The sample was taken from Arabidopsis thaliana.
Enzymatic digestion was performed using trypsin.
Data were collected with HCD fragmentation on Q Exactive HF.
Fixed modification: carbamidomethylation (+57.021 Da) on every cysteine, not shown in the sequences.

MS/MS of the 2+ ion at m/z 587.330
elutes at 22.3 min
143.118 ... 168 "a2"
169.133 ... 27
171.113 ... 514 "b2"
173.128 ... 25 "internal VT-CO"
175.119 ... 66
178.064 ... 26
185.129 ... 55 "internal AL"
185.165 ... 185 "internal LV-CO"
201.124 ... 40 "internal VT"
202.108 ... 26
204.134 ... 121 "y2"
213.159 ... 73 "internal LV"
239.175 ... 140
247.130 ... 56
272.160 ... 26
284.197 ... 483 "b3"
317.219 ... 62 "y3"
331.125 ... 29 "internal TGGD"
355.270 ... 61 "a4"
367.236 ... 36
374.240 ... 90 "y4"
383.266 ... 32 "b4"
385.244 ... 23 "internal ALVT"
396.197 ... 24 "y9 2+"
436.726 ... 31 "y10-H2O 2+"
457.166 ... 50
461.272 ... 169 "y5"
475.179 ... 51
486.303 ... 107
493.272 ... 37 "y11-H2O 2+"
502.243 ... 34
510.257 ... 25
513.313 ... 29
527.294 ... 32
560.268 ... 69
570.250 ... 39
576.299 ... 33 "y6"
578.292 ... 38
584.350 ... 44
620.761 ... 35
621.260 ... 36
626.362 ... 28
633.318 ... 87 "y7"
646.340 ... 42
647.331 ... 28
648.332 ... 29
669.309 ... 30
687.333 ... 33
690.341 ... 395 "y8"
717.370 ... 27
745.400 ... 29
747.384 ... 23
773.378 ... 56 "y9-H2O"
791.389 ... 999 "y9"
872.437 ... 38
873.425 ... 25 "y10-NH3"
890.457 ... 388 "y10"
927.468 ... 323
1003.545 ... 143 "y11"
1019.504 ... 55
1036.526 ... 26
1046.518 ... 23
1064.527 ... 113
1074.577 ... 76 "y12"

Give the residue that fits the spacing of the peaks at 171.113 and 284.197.
Observed 113.084, residue mass 113.084, matched to leucine or isoleucine (L/I).

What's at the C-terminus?
It is lysine (K).

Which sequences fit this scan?
VALVTGGDSGIGK
Confidence: very high

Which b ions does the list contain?
b2, b3 and b4.

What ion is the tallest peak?
You are looking at y9 at m/z 791.389, which corresponds to the last 9 residues (TGGDSGIGK), charge 1+.

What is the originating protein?
Glucose and ribitol dehydrogenase homolog 2 (At3g05260, Q9MA93), residues 41 to 53; it is shared, with other genes numbering 1.

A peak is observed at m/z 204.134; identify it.
m/z 204.134 = y2; the last 2 residues (GK), charge 1+.